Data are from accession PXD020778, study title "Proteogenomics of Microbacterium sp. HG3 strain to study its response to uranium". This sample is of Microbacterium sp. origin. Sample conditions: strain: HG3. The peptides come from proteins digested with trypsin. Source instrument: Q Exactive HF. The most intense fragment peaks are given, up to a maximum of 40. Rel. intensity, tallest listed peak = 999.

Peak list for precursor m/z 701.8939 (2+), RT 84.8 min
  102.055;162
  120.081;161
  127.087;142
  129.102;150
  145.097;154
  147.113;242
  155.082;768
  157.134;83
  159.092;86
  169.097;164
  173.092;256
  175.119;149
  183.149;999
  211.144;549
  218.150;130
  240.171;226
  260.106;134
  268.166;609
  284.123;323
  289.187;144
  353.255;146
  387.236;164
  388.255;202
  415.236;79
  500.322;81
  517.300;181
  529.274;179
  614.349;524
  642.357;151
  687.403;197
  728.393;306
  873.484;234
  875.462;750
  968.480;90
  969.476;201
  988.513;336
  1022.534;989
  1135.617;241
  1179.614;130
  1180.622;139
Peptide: IGPLFFNPEVAAK, probability 0.99
Elemental formula: C68H103N15O17 | Monoisotopic mass: 1401.7656 Da | Error: +5.4 ppm | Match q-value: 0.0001 | From protein: Amino acid ABC transporter permease (F6W70_13270, A0A4Y4B8R8) | Measured neutral mass: 1401.773 Da
Ion assignments:
  147.113 y1+ +K
  218.150 y2+ +A
  289.187 y3+ +A
  388.255 y4+ +V
  517.300 y5+ +E
  614.349 y6+ +P
  728.393 y7+ +N
  875.462 y8+ +F
  1022.534 y9+ +F
  1135.617 y10+ +L
  268.166 b3+ +IGP
  129.102 y1-H2O+
  240.171 a3+
  127.087 int(GP-CO)
  155.082 int(GP)
  183.149 int(PL-CO)
  211.144 int(PL)
  415.236 int(GPLF)
  102.055 imm(E)
  120.081 imm(F)